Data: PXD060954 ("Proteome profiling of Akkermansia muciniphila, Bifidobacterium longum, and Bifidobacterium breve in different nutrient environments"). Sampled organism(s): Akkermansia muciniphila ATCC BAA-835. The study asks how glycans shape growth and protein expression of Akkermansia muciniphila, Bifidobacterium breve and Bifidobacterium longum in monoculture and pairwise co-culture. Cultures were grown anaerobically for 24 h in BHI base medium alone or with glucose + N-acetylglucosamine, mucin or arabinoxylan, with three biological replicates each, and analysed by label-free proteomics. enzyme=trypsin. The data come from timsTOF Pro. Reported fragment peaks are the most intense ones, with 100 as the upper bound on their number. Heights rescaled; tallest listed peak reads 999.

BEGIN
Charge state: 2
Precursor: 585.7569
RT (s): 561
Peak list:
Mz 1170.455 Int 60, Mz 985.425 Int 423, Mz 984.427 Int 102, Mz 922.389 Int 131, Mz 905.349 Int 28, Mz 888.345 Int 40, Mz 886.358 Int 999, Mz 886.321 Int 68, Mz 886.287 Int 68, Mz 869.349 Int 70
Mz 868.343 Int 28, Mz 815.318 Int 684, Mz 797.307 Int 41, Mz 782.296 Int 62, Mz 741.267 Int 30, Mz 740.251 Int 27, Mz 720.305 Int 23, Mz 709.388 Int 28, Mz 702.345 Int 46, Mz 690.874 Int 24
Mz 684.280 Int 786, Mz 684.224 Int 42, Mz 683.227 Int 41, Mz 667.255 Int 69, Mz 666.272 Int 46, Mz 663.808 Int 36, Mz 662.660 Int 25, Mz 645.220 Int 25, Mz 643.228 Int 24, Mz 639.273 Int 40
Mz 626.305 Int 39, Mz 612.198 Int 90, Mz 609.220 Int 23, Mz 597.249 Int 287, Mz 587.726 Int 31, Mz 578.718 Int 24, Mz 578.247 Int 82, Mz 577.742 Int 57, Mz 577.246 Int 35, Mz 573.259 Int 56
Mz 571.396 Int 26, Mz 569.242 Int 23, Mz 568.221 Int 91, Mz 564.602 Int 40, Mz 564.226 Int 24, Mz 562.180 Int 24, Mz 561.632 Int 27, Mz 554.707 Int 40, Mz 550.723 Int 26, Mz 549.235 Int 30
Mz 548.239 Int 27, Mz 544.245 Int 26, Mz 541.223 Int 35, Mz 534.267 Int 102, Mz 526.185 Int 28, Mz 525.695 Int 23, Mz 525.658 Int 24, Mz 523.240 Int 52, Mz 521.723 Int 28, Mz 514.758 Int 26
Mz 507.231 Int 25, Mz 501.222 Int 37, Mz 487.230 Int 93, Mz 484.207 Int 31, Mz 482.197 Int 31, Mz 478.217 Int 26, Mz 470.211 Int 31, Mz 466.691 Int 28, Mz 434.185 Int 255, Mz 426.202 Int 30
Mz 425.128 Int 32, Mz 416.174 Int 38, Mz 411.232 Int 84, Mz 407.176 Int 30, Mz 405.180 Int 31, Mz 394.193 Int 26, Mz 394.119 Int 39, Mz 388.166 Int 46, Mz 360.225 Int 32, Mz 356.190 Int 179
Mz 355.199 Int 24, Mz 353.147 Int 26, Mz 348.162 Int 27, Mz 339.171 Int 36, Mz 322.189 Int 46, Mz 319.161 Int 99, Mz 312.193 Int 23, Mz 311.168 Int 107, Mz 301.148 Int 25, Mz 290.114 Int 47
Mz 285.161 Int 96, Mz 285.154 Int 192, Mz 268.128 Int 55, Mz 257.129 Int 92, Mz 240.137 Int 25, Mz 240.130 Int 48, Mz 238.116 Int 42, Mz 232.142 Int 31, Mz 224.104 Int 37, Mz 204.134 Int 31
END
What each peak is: 204.134 is y2, 319.161 is y3, 434.185 is y4, 597.249 is y5, 684.280 is y6, 815.318 is y7, 886.358 is y8, 985.425 is y9, 285.154 is b3, 356.190 is b4, 487.230 is b5, 301.148 is y3-H2O, 416.174 is y4-H2O, 666.272 is y6-H2O, 667.255 is y6-NH3, 797.307 is y7-H2O, 868.343 is y8-H2O, 484.207 is y9-H2O++, 548.239 is y10-H2O++, 268.128 is b3-NH3, 470.211 is b5-NH3, 720.305 is b7-NH3, 577.246 is parent-NH3++, 290.114 is int. AMS
Possible identities: {"GQVAMSYDN(+0.98)GK": "confident"}
Modified residues: deamidation on N9
Formula: C48H75N13O19S
Theoretical neutral mass: 1169.5023 Da
Error: -2.6 ppm
Matched intensity: 58%
Backbone bonds with an ion: 8 of 10